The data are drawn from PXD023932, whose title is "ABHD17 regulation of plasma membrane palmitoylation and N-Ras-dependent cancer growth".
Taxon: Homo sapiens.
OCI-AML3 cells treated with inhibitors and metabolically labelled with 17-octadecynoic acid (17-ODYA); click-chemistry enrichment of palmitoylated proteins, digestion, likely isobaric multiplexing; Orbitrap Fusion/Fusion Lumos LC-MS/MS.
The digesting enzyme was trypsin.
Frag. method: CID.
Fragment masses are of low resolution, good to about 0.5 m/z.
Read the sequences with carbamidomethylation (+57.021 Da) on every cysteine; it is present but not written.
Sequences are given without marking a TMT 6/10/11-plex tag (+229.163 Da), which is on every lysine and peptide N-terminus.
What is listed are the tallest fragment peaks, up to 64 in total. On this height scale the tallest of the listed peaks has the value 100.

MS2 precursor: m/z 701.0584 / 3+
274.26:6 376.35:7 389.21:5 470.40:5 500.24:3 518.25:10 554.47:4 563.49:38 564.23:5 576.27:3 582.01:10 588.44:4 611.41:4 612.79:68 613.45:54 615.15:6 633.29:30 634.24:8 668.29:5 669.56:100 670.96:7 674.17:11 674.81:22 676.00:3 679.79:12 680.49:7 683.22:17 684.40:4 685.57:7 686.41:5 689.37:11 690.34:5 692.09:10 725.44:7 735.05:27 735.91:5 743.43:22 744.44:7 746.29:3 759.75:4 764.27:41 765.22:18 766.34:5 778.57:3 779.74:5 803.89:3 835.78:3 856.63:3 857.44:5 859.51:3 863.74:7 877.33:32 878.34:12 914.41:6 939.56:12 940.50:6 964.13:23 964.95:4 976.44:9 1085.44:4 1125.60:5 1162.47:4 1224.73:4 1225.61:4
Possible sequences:
- SLLSLPVWVLMDEDVR 0.99
PTMs: only the fixed ones; Error: +2.0 ppm; Source protein: Neutrophil cytosol factor 4 (NCF4, Q15080); Taxon: Homo sapiens; Precursor neutral mass: 2100.153 Da; Order taken from the database: S1-L5, P6-V7
Explained peaks: 274.26 y2+; 389.21 y3+; 518.25 y4+; 633.29 y5+; 764.27 y6+; 877.33 y7+; 976.44 y8+; 1162.47 y9+; 582.01 y9++; 679.79 y11++; 743.43 b5+; 939.56 b7+; 1125.60 b8+; 563.49 b8++; 1224.73 b9+; 612.79 b9++; 669.56 b10++; 735.05 b11++; 914.41 b14++; 964.13 b15++; 500.24 y4-H2O+; 746.29 y6-H2O+; 725.44 b5-H2O+; 634.24 y5+ 13C; 744.44 b5+ 13C; 765.22 y6+ 13C; 878.34 y7+ 13C; 940.50 b7+ 13C